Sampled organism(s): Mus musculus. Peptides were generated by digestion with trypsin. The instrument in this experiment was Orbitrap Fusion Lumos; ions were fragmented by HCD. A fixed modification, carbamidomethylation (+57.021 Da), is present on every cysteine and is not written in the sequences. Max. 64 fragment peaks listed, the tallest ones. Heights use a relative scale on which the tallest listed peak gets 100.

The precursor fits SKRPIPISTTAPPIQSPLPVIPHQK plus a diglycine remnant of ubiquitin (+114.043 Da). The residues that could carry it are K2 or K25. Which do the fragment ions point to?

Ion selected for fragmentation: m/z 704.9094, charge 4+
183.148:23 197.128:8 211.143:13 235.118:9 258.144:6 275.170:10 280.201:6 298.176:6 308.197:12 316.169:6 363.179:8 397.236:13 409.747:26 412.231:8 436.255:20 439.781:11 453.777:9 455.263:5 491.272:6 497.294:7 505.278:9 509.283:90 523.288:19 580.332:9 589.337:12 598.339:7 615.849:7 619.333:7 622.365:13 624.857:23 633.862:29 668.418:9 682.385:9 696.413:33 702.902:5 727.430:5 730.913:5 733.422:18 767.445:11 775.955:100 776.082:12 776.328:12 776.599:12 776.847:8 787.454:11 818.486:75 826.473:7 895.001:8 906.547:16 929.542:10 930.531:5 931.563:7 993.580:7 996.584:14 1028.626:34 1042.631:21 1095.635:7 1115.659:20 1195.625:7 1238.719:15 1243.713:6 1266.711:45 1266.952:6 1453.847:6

When tested against y4 at 509.283, y14++ at 775.955 and y7 at 818.486, the placement at K2 holds and the placement at K25 does not. Site: K2. Peptide: SK[GG]RPIPISTTAPPIQSPLPVIPHQK.

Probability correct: 99%
Peak annotations: y2 at 275.170, y3 at 412.231, y4 at 509.283, y5 at 622.365, y7 at 818.486, y7++ at 409.747, y8 at 931.563, y9 at 1028.626, y10 at 1115.659, y11 at 1243.713, y13 at 1453.847, y13++ at 727.430, y14++ at 775.955, b5 at 696.413, b6++ at 397.236, b7 at 906.547, b7++ at 453.777, b8 at 993.580, b8++ at 497.294, b10++ at 598.339, b11 at 1266.711, b11++ at 633.862, b12++ at 682.385, b12+++ at 455.263, b13++ at 730.913, b14++ at 787.454, b16++ at 895.001, y2-NH3 at 258.144, y4-H2O at 491.272, y14-NH3++ at 767.445, b10-H2O++ at 589.337, b11-H2O++ at 624.857, a5 at 668.418, a11 at 1238.719, int PI-CO at 183.148, int PV at 197.128, int PI at 211.143, int PH at 235.118, int PIS at 298.176, int PIP at 308.197, int PHQ at 363.179, int PPIQ at 436.255, int PPIQS at 523.288